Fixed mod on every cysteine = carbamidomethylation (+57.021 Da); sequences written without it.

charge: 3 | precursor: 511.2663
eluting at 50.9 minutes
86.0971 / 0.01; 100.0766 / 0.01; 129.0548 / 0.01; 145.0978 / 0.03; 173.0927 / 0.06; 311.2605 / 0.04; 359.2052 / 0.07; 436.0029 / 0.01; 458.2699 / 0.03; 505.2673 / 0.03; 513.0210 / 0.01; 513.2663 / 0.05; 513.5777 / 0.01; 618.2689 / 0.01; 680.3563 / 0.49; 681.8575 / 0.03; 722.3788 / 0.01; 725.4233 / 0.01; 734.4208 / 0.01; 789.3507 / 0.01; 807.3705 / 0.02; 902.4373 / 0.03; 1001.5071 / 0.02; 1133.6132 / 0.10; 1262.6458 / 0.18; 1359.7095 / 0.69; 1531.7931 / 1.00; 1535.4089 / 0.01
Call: ATPEGARDYLVPSR
ID confidence: fairly high, 90%
PTMs: none | Molecular formula: C66H106N20O22 | Mass error: -1.3 ppm | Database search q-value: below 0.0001 | Protein's organism: Pseudomonas fluorescens | Measured neutral mass: 1530.777 Da | Residues whose order the peaks leave open: A1-T2, G5-D8, Y9-L10, P12-R14
Assigned peaks: 1531.79 is p, 1359.71 is y12, 680.36 is y12²⁺, 1262.65 is y11, 1133.61 is y10, 359.21 is y3, 173.09 is b2, 145.10 is a2, 458.27 is y4, 505.27 is p-H2O³⁺, 734.42 is y6, 86.10 is imm. L/I

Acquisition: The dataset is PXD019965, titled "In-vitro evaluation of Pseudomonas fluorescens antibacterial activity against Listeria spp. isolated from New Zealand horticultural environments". Species of origin: Pseudomonas fluorescens. Sample details: material: cells; medium: BHI broth; time: 24 h growth; extract: whole-cell lysate, tryptic digest. The digesting enzyme was trypsin. The spectra were recorded on TripleTOF 6600.